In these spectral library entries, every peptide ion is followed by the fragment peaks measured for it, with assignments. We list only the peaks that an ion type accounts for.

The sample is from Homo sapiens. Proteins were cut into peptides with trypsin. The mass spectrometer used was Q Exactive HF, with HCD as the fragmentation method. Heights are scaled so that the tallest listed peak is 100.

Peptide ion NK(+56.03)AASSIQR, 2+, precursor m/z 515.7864
86.097 2 immonium L/I
87.056 5 a1
101.071 1 immonium Q
112.087 2 immonium R-NH3
158.092 2 y1-NH3
175.119 16 y1
228.169 3 int. K(+56.03)A-CO
242.149 1 int. IQ
256.166 4 int. K(+56.03)A
282.145 8 b2-NH3
286.149 4 y2-NH3
299.172 52 b2
303.176 4 y2
327.200 2 int. K(+56.03)AA
352.196 2 b3-H2O
353.180 6 b3-NH3
359.190 1 int. ASSI
370.209 13 b3
416.260 2 y3
424.218 1 b4-NH3
441.242 3 b4
458.760 2 y8²⁺
503.296 7 y4
590.326 20 y5
643.347 3 y6-H2O
661.364 51 y6
714.386 3 y7-H2O
732.401 100 y7
Estimated confidence: 90%